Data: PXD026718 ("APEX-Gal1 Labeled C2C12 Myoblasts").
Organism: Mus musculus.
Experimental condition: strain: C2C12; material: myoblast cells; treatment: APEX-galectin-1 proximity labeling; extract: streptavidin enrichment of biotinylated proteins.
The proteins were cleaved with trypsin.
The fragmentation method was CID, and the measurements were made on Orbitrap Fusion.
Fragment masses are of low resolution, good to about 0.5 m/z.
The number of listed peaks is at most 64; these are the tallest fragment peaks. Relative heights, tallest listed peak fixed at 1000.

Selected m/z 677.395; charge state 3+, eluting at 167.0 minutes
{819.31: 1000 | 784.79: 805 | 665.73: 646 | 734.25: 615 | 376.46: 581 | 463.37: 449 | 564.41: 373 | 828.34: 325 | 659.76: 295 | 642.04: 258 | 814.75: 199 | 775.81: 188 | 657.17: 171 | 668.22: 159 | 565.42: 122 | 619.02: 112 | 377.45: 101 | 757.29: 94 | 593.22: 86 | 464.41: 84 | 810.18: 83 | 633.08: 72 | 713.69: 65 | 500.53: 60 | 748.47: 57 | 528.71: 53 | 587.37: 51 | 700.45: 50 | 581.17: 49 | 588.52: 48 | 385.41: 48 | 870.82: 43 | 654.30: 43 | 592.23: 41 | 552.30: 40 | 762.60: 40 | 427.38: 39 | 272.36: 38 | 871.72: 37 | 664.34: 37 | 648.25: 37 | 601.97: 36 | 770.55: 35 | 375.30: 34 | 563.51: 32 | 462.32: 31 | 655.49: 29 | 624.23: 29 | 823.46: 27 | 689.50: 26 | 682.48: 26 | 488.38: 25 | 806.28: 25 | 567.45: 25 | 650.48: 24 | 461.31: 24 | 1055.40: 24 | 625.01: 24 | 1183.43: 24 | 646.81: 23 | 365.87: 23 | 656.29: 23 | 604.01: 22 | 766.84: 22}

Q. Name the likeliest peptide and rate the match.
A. SALLDSIQNLQVALTSK[TMT6plex], 0.99

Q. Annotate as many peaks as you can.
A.
ion	m/z
b(3)	272.36
y(1)	376.46
y(1) M+1	377.45
b(4)	385.41
y(2)	463.37
y(2) M+1	464.41
y(3)	564.41
y(3) M+1	565.42
b(6)	587.37
y(9)-H2O(2+) or y(9)-NH3(2+)	593.22
y(9)(2+)	601.97
b(12)(2+)	642.04
y(10)-H2O(2+)	657.17
y(10)(2+)	665.73
b(7)-H2O	682.48
b(7)	700.45
b(14)(2+)	734.25
y(5)	748.47
y(12)-H2O(2+)	757.29
b(15)-H2O(2+)	775.81
b(15)(2+)	784.79
y(13)-H2O(2+)	814.75
b(16)-H2O(2+)	819.31
y(13)(2+)	823.46
b(16)(2+) or b(8)	828.34

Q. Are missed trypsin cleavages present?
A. No site was missed.

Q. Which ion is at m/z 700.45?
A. That peak, m/z 700.45, is b(7): the first 7 residues (SALLDSI), charge 1+.